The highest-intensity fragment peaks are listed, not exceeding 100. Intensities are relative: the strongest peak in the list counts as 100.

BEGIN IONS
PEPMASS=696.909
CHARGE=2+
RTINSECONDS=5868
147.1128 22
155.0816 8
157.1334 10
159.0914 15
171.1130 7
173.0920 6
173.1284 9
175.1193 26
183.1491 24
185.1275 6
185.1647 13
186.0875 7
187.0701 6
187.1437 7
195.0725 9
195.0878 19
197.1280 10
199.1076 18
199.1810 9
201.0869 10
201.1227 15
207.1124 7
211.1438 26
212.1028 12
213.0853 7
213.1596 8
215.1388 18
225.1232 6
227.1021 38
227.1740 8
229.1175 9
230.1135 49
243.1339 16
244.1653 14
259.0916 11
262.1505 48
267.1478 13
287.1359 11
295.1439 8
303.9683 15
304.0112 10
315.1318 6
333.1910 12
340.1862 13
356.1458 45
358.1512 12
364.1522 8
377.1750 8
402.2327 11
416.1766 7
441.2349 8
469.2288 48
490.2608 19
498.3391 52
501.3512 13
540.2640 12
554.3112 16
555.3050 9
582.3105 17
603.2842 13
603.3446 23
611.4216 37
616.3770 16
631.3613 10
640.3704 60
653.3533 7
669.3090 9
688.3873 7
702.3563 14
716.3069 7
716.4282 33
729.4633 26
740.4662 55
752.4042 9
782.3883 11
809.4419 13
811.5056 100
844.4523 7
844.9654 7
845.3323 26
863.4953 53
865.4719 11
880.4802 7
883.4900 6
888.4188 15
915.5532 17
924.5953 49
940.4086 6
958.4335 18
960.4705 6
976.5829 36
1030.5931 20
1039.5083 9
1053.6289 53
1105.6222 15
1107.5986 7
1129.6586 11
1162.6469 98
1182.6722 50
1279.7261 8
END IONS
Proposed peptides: {"LPEELAELPLIR": "99%"}
Cleavages seen: 10 of 11 | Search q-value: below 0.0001 | Protein: Leucine rich repeats and calponin homology domain containing 3 (LRCH3, E1BGP1) | Observed mass: 1391.803 Da | Residues the ladder does not order: P9-L10
Matched peaks: 175.1193 is y1 | 498.3391 is y4 | 611.4216 is y5 | 740.4662 is y6 | 811.5056 is y7 | 924.5953 is y8 | 1053.6289 is y9 | 1182.6722 is y10 | 1279.7261 is y11 | 640.3704 is y11++ | 211.1438 is b2 | 340.1862 is b3 | 469.2288 is b4 | 582.3105 is b5 | 653.3533 is b6 | 782.3883 is b7 | 1105.6222 is b10 | 631.3613 is y11-H2O++ | 183.1491 is a2 | 441.2349 is a4 | 688.3873 is precursor-NH3++ | 356.1458 is internal PEE | 540.2640 is internal PEELA | 669.3090 is internal PEELAE
Probable second peptide in the scan: TQGELFLLLDSR/2 at m/z 696.38, with 230.1135 is b2 | 262.1505 is y2 | 287.1359 is b3 | 377.1750 is y3 | 416.1766 is b4 | 490.2608 is y4 | 603.3446 is y5 | 716.4282 is y6 | 863.4953 is y7 | 976.5829 is y8 | 1162.6469 is y10

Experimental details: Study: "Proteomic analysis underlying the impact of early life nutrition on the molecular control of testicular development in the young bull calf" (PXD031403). Organism(s): Bos taurus. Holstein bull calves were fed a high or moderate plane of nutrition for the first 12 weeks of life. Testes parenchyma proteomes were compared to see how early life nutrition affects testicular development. Recorded for this sample: material: testes parenchyma. For digestion, trypsin was used. Peptides were fragmented with HCD and the spectra were recorded on Q Exactive.